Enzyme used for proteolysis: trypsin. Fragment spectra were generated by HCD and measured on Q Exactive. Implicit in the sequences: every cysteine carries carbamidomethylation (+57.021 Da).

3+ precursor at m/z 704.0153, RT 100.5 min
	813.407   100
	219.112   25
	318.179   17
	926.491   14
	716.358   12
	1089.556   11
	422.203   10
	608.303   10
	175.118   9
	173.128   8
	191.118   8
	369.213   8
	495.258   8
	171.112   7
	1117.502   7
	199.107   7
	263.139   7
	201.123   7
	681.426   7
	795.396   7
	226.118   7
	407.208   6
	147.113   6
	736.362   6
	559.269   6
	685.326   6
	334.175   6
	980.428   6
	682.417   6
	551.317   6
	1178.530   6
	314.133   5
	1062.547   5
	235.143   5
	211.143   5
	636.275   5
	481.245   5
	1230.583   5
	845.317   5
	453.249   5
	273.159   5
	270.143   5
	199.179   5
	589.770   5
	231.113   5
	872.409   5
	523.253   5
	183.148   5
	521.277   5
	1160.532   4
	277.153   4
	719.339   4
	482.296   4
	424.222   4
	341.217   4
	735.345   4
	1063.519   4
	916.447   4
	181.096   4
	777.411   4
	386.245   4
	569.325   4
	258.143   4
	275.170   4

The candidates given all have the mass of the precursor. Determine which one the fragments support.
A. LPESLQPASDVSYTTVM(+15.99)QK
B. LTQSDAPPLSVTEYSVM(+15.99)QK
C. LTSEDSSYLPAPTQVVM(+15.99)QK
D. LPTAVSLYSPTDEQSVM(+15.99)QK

(D)
Matched b and y fragment ions: 5 for A, 5 for B, 4 for C and 13 for D.

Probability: 99%
Fragment matches: 147.113 is y1, 275.170 is y2, 422.203 is y3, 521.277 is y4, 608.303 is y5, 736.362 is y6, 980.428 is y8, 1178.530 is y10, 589.770 is y10++, 211.143 is b2, 482.296 is b5, 569.325 is b6, 682.417 is b7, 258.143 is y2-NH3, 719.339 is y6-NH3, 1160.532 is y10-H2O, 551.317 is b6-H2O, 183.148 is a2
Looks chimeric with: FAVYLPPQAESGK, charge 2, m/z 703.87; its peaks: 219.112 is b2, 318.179 is b3, 481.245 is b4, 716.358 is y7, 813.407 is y8, 926.491 is y9, 1089.556 is y10